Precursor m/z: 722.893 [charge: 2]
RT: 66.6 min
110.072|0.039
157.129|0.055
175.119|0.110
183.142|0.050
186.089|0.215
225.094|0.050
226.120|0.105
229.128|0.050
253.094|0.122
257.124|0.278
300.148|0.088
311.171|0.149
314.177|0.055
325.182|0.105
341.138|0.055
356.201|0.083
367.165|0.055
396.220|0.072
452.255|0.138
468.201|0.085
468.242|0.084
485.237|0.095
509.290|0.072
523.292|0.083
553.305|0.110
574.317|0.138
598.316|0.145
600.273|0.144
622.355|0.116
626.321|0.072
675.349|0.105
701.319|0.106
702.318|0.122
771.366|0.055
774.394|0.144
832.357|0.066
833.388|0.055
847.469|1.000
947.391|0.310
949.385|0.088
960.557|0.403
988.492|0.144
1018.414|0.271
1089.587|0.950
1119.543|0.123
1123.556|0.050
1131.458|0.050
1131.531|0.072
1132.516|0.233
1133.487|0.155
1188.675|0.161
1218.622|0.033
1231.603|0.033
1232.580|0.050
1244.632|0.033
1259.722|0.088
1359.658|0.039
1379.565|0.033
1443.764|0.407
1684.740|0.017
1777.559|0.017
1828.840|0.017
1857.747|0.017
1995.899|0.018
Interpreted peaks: b2 (186.089), PQ internal (226.120), a3 (229.128), b3 (257.124), y4 (452.255), b5-NH3 (468.201), b5 (485.237), y5 (523.292), b6 (598.316), y6 (622.355), y8 (847.469), y9 (960.557), y10 (1089.587), b11-NH3 (1123.556), y11 (1188.675), y12 (1259.722)
Candidate peptides:
1) ANAVELPQVAFTGK	very strong
Formula: C65H105N17O20 | Monoisotopic mass: 1443.7722 Da | Share of listed intensity explained: 47% | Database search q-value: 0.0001 | Precursor neutral mass: 1443.771 Da | Residues whose order the peaks leave open: A1-N2, P7-Q8, F11-K14

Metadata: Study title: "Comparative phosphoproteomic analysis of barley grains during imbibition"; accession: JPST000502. Embryos from imbibed half-grains were extracted in 8 M urea, digested with Lys-C and trypsin, and SDB-XC desalted. Phosphopeptides were enriched by HAMMOC titania tips and analysed by LC-MS/MS on a TripleTOF 5600. The sample: organism: Hordeum vulgare; strain: Golden Promise; material: embryo; extract: phosphopeptide enrichment (HAMMOC, titania). Proteins were digested with trypsin. Analysis was carried out on TripleTOF 5600.